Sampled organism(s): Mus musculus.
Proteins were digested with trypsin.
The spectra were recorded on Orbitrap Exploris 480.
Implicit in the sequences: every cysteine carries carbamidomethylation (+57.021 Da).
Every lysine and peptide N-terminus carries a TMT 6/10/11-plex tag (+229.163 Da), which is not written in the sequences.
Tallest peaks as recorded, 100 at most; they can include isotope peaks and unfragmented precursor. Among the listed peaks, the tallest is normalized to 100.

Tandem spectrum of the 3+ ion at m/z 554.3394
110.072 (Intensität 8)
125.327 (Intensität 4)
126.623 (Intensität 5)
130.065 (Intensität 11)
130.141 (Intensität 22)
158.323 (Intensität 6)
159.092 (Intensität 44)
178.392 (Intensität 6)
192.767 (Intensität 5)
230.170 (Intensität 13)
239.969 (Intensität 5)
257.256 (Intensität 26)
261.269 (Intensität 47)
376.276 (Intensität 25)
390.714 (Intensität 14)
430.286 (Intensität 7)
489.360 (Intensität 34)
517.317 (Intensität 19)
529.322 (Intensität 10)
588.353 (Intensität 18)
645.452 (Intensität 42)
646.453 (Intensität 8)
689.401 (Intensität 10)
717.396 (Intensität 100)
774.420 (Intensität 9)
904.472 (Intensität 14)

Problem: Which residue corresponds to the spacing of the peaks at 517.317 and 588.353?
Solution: Between the peaks lies a gap of 71.036, matching alanine (A), for which the residue mass is 71.037.

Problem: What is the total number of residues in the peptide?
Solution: It has 11 residues.

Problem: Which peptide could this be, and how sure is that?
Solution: SLSAEWLGVLK
How sure: 0.99

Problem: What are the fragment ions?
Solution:
* 130.141 = tag reporter
* 159.092 = imm W
* 230.170 = whole tag
* 376.276 = y1
* 430.286 = b2
* 489.360 = y2
* 517.317 = b3
* 588.353 = b4
* 645.452 = y4
* 646.453 = y4 isotope
* 689.401 = a5
* 717.396 = b5

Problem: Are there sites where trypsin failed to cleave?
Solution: No site was missed.

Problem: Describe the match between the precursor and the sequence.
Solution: The expected m/z is 554.3395, making the error -0.1 ppm.